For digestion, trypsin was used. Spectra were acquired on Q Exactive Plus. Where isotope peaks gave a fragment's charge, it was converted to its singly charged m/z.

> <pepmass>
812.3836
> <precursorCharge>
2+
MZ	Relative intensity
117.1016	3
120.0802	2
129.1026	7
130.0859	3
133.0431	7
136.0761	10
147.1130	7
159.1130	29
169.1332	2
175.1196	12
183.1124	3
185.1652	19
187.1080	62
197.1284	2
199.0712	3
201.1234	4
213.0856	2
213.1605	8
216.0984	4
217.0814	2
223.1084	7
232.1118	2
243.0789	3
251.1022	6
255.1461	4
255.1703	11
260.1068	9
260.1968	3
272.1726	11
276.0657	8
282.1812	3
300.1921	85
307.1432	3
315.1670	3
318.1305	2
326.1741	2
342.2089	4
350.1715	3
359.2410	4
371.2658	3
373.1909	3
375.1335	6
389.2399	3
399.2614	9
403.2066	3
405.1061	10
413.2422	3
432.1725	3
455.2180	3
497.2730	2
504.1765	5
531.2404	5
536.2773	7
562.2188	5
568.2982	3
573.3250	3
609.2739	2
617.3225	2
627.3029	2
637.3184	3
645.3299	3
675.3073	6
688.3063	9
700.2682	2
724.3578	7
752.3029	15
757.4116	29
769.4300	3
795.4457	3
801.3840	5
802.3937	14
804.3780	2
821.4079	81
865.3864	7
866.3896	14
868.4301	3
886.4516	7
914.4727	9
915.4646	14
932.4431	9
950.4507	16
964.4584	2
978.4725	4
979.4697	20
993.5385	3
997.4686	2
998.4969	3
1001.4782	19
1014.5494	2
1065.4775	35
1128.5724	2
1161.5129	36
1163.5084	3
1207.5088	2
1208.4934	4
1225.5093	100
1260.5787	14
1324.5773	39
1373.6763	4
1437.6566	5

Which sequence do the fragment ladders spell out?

The precursor appears at m/z 812.3836 with charge 2+; its neutral mass is 1622.753 Da.

y series from the C-terminal end, starting value H2O + H+ (19.018):
y1 147.1130: +128.0952 = K
y2 260.1968: +113.0838 = L/I
y3 389.2399: +129.0431 = E
y4 536.2773: +147.0374 = M(+15.99)
y5 637.3184: +101.0411 = T
y6 724.3578: +87.0394 = S
y7 821.4079: +97.0501 = P
y8 950.4507: +129.0428 = E
y9 1065.4775: +115.0268 = D
y10 1225.5093: +160.0318 = C(+57.02)
y11 1324.5773: +99.0680 = V
y12 1437.6566: +113.0793 = L/I
Taking the last y ion from MH+ leaves 186.10 = possibly S + V

The b-ion series, read from the N-terminus, with a start of 1.007 (one proton):
b2 187.1080: +186.1007 = possibly S + V
b3 300.1921: +113.0841 = L/I
b4 399.2614: +99.0693 = V

The steps fix {186.1007}LVC(+57.02)DEPSTM(+15.99)ELK, where a mass stands for residues that they leave open. L is written for L/I.

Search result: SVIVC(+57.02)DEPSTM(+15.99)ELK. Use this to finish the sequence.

Gap 186.1007 -> SV (186.100)
Whole peptide: calculated 1622.753 Da, measured 1622.753.

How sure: confident
Peak annotations:
* 147.1130 = y1
* 260.1968 = y2
* 389.2399 = y3
* 536.2773 = y4
* 637.3184 = y5
* 724.3578 = y6
* 821.4079 = y7
* 950.4507 = y8
* 1065.4775 = y9
* 1225.5093 = y10
* 1324.5773 = y11
* 1437.6566 = y12
* 187.1080 = b2
* 300.1921 = b3
* 399.2614 = b4
* 129.1026 = y1-H2O
* 130.0859 = y1-NH3
* 573.3250 = y5-CH4SO
* 757.4116 = y7-CH4SO
* 804.3780 = y7-NH3
* 886.4516 = y8-CH4SO
* 932.4431 = y8-H2O
* 1001.4782 = y9-CH4SO
* 1161.5129 = y10-CH4SO
* 1207.5088 = y10-H2O
* 1208.4934 = y10-NH3
* 1260.5787 = y11-CH4SO
* 282.1812 = b3-H2O
* 159.1130 = a2
* 371.2658 = a4
* 185.1652 = int(VI-CO)
* 213.1605 = int(VI)
* 232.1118 = int(VC(+57.02)-CO)
* 260.1068 = int(VC(+57.02))
* 276.0657 = int(C(+57.02)D)
* 373.1909 = int(IVC(+57.02))
* 375.1335 = int(VC(+57.02)D)
* 405.1061 = int(C(+57.02)DE)
* 504.1765 = int(VC(+57.02)DE)
* 562.2188 = int(PSTM(+15.99)E)
* 675.3073 = int(PSTM(+15.99)EL)
* 133.0431 = C(cam) immonium